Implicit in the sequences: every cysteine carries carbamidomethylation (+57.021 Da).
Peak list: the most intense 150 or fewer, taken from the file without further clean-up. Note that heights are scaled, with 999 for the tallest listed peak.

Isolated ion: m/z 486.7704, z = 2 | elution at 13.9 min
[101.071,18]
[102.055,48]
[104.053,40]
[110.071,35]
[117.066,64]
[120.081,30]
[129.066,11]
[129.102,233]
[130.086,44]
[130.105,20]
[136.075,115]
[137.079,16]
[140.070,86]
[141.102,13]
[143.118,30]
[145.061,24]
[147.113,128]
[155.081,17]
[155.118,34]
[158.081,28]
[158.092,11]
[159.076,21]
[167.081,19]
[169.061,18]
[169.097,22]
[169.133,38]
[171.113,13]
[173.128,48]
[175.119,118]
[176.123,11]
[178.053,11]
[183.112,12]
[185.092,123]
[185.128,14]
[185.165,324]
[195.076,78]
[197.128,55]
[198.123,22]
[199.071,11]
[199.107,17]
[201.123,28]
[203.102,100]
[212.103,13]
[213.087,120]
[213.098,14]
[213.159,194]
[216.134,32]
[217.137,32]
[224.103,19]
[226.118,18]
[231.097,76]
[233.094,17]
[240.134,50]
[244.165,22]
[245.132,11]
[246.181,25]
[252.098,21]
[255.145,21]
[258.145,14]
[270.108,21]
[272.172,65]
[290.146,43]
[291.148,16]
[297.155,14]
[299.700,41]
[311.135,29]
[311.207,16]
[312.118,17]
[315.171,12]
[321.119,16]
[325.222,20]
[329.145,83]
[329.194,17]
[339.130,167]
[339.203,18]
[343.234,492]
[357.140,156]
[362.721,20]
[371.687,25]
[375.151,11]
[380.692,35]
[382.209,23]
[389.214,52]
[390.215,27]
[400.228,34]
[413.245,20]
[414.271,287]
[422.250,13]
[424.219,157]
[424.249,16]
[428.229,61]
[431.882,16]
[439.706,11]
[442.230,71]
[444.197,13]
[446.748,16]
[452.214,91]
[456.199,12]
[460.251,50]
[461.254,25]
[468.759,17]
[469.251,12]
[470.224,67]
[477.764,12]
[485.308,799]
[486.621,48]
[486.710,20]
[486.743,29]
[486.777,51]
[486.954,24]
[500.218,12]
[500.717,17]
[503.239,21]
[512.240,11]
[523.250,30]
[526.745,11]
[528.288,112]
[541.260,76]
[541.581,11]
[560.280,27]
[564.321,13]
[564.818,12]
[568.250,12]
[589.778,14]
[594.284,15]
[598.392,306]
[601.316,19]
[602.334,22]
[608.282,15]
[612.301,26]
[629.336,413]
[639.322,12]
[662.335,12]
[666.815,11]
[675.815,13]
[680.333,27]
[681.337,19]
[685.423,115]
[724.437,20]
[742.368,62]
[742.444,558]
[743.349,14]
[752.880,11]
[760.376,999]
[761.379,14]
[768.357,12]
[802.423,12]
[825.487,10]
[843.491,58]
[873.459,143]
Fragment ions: [(102.06, "a1"), (129.10, "y1-H2O"), (130.09, "y1-NH3"), (130.11, "y1-H2O 13C"), (147.11, "y1"), (203.10, "a2"), (213.09, "b2-H2O"), (231.10, "b2"), (240.13, "int AAP"), (246.18, "y2"), (258.15, "int GSI"), (270.11, "b3-H2O"), (299.70, "y6++"), (325.22, "y3-H2O"), (339.20, "int AAPV"), (343.23, "y3"), (357.14, "b4-H2O"), (362.72, "y8-H2O++"), (375.15, "b4"), (413.25, "y9-H2O++"), (414.27, "y4"), (422.25, "y9++"), (470.22, "b5-H2O"), (477.76, "precursor-H2O++"), (541.26, "b6-H2O"), (598.39, "y6"), (612.30, "b7-H2O"), (685.42, "y7"), (724.44, "y8-H2O"), (742.44, "y8"), (825.49, "y9-H2O"), (843.49, "y9")]
Putative peptide: ETGSIAAPVK
ID confidence: 99%
Modifications: none
Mass error: -2.6 ppm
Matched intensity: 34%
Bonds covered: 8 of 9
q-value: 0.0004
Source protein: MBT domain-containing protein 1 (MBTD1, Q05BQ5)
Residues: 472-481
Neutral mass: 971.526 Da
Stretches of unproven order: I5-A6

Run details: The sample was prepared from Homo sapiens. The sample: strain: JVM2; material: nuclear protein extract; genotype: BioID2-SOX11 fusion; treatment: doxycycline 0.1 ug/mL and biotin 50 uM; time: 24 h; extract: streptavidin pull-down of biotinylated proteins. Digestion of the proteins employed trypsin. Fragmentation by HCD; spectra measured on Orbitrap Fusion Lumos.